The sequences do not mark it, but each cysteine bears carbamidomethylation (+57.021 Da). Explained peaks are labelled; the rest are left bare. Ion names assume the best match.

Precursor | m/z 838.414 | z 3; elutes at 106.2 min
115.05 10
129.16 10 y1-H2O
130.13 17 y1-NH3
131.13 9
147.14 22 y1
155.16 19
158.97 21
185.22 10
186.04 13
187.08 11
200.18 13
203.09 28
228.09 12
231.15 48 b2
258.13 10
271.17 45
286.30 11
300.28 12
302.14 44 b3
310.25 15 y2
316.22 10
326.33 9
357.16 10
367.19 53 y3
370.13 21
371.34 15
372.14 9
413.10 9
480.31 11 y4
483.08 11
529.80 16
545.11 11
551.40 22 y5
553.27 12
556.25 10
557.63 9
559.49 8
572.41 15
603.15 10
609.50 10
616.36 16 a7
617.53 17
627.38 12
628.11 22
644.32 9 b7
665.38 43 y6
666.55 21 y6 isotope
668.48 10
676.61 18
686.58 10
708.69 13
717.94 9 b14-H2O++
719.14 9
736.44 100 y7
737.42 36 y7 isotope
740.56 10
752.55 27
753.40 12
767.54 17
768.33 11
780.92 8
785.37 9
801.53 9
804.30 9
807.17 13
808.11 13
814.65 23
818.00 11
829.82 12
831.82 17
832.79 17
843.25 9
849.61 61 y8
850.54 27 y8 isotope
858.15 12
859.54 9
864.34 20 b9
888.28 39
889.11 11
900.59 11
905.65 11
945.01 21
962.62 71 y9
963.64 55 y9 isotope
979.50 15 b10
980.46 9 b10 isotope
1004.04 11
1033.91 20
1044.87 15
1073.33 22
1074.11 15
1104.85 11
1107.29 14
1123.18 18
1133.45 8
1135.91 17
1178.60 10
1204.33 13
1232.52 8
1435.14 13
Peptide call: VMAPMGGYGDWEGTVLLANALGYK
Confidence in the match: 99%
Could also be: nothing close
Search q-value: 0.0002; Neutral mass: 2512.220 Da; Order not shown by the fragments: V1-M2, P4-G7, Y8-G9, W11-V15

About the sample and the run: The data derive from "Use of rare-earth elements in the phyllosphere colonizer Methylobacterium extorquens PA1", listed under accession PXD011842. Sample species: Methylorubrum extorquens PA1. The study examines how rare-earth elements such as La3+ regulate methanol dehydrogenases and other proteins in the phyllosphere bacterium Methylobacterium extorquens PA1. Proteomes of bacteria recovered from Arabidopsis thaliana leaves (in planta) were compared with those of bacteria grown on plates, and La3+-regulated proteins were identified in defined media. The digest was prepared with trypsin. Fragment spectra were generated by HCD and measured on Orbitrap Fusion. Fragment m/z values are accurate only to about 0.5.